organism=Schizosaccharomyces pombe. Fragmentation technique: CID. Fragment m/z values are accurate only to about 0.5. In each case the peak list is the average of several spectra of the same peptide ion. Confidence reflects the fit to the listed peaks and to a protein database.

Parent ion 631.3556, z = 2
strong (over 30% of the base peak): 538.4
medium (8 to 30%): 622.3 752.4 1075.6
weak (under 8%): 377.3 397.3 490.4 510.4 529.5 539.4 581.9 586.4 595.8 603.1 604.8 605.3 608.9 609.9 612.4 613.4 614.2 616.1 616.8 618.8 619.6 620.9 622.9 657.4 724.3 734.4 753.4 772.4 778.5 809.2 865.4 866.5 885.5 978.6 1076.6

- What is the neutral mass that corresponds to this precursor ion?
  The expression (m/z − 1.00728) × 2 evaluates to 1260.697 Da.

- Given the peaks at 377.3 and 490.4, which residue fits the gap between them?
  The match is leucine or isoleucine (L/I): gap 113.1, residue mass 113.1.

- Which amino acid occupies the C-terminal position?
  K = lysine.

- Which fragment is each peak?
  377.3  y3
490.4  y4
510.4  b5
538.4  y9++
581.9  y10++
605.3  y5
622.3  parent-H2O++
657.4  b6
752.4  y6
753.4  y6 isotope
772.4  b7
865.4  y7
866.5  y7 isotope
885.5  b8
1075.6  y9
1076.6  y9 isotope

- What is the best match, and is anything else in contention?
  - VSPLLFDLTEK | 99%

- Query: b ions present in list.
  b5, b6, b7 and b8.

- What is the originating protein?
  ERO1-like protein 2 (ero12, Q9Y7P1), residues 62 to 72.

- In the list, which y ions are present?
  y3, y4, y5, y6, y7, y9 and y10.

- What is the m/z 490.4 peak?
  m/z 490.4 = y4; the last 4 residues (LTEK), charge 1+.